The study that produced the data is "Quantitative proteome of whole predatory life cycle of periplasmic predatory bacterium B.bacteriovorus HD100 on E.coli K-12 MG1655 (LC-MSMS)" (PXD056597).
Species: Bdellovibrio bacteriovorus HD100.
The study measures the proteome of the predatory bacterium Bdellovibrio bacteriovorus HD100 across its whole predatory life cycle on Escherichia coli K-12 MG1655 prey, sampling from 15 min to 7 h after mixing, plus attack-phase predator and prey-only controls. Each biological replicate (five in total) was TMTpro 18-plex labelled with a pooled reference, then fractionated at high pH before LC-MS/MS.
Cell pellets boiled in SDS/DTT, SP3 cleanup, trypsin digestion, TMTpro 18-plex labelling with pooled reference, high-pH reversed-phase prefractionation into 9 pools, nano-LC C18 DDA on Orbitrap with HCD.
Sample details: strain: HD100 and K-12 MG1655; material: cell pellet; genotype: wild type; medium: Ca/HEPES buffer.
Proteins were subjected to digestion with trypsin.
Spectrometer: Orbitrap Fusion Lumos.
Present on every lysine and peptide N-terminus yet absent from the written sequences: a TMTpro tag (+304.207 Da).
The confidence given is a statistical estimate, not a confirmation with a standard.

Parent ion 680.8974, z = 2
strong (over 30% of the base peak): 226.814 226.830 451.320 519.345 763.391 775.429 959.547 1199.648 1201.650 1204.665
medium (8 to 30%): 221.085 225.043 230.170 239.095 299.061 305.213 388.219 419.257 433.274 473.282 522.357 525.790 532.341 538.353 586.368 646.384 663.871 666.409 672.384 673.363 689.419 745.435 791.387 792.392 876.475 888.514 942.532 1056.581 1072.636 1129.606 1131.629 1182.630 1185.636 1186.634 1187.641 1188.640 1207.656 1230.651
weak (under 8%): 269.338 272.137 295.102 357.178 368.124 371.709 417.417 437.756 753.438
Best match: NLNELAINR
Assignment confidence: 0.99
Modified residues: only the fixed ones | Calculated monoisotopic mass: 1359.7795 Da | Matched intensity: 21% | Bond coverage: 7 of 8 | From protein: Predicted phosphohydrolase (Bd3662, Q6MH91) | Protein's organism: Bdellovibrio bacteriovorus | Precursor neutral mass: 1359.780 Da
Matched peaks:
* 272.137 = y2-NH3
* 305.213 = tag ion
* 419.257 = b1
* 473.282 = y4
* 532.341 = b2
* 586.368 = y5
* 646.384 = b3
* 672.384 = prec-NH3²⁺
* 775.429 = b4
* 888.514 = b5
* 942.532 = y8
* 959.547 = b6
* 1072.636 = b7